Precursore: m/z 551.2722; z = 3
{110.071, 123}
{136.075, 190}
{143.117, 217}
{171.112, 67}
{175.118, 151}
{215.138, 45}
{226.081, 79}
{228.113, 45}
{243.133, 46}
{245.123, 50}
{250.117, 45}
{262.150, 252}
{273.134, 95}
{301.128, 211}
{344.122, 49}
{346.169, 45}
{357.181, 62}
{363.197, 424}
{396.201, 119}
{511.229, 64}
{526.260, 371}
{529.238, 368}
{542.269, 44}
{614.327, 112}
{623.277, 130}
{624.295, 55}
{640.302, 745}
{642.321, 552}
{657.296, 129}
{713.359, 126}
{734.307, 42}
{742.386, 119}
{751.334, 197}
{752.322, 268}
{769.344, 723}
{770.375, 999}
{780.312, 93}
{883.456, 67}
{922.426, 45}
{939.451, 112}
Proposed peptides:
1. HYLDLAGIENYTSR	very high, 99%
Modifications: none; Molecular formula: C73H110N20O24; Monoisotopic mass: 1650.8002 Da; Error: -3.3 ppm; Cleavages seen: 11 of 13; Protein's organism: Homo sapiens; Neutral mass: 1650.795 Da
Annotated peaks: {"175.118": "y1+ +R", "262.150": "y2+ +S", "363.197": "y3+ +T", "526.260": "y4+ +Y", "640.302": "y5+ +N", "769.344": "y6+ +E", "939.451": "y8+ +GI", "301.128": "b2+ +HY", "529.238": "b4+ +LD", "642.321": "b5+ +L", "713.359": "b6+ +A", "357.181": "b6++", "770.375": "b7+ +G", "883.456": "b8+ +I", "245.123": "y2-NH3+", "346.169": "y3-NH3+", "623.277": "y5-NH3+", "751.334": "y6-H2O+", "752.322": "y6-NH3+", "922.426": "y8-NH3+", "396.201": "b3-H2O+", "511.229": "b4-H2O+", "273.134": "a2+", "614.327": "a5+", "742.386": "a7+", "143.117": "internal GI-CO", "171.112": "internal GI", "215.138": "internal IE-CO", "243.133": "internal IE", "110.071": "immonium H", "136.075": "immonium Y"}

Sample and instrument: The sample under study is from Homo sapiens. Precursor fragmentation: HCD.